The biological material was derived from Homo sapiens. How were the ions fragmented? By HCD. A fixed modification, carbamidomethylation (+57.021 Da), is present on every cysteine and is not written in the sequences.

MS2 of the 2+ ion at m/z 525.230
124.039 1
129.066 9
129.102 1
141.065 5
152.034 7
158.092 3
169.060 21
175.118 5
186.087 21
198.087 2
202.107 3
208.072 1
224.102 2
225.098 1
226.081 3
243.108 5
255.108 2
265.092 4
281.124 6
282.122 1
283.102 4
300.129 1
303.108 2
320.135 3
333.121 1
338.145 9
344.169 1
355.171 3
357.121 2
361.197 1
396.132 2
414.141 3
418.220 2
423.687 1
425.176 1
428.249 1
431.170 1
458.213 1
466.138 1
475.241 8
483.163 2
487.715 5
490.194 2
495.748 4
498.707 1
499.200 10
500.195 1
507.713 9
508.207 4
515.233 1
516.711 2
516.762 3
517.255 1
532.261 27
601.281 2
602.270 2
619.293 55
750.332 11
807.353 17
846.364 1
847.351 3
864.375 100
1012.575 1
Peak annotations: 864.375 y9, 619.293 y6, 532.261 y5, 169.060 b2-NH3, 186.087 b2, 807.353 y8, 750.332 y7, 475.241 y4, 487.715 y10-H2O²⁺, 243.108 b3, 175.118 y1, 283.102 b4-NH3, 226.081 b3-NH3, 158.092 a2, 847.351 y9-NH3, 414.141 b5-NH3, 418.220 y3, 601.281 y6-H2O, 602.270 y6-NH3, 515.233 y5-NH3, 846.364 y9-H2O, 500.195 b6-H2O, 282.122 b4-H2O, 300.129 b4, 225.098 b3-H2O, 423.687 y9-H2O²⁺, 431.170 b5, 361.197 y2, 333.121 internal GGMS, 458.213 y4-NH3, 344.169 y2-NH3
Top hit: GQGGMSGGGWR
Confidence in the match: 99%
Molecular formula: C42H64N16O14S; Explained intensity: 74%; Taxon: Homo sapiens; Order not shown by the fragments: G1-Q2